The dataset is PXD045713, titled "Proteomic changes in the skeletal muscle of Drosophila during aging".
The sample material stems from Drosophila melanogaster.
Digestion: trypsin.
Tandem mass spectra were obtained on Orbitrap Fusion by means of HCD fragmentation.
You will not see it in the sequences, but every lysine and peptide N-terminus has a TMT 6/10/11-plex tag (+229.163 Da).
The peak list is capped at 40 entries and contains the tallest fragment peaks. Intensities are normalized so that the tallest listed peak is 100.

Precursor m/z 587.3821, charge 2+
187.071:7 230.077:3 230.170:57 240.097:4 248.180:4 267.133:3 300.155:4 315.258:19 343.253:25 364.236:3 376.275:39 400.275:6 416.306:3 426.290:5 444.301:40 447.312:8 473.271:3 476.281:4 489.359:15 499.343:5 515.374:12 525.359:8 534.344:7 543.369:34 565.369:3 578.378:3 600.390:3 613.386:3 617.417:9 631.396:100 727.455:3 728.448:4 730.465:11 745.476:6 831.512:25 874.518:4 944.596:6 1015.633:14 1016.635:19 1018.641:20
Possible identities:
#1 ITVPSAK: very strong, 99%
Mods: only the fixed ones
Chemical formula: C48[13C]8H98N10[15N]2O14
Backbone bonds with an ion: 6 of 6
Precursor neutral mass: 1172.750 Da
Residues the ladder does not order: none
Peak annotations: {"whole tag": 230.17, "a1": 315.26, "b1": 343.25, "y1": 376.28, "a2": 416.31, "b2-H2O": 426.29, "b2": 444.30, "y2": 447.31, "a3": 515.37, "b3-H2O": 525.36, "y3": 534.34, "b3": 543.37, "prec-H2O²⁺": 578.38, "y4-H2O": 613.39, "y4": 631.40, "b5": 727.46, "y5": 730.47, "y6": 831.51}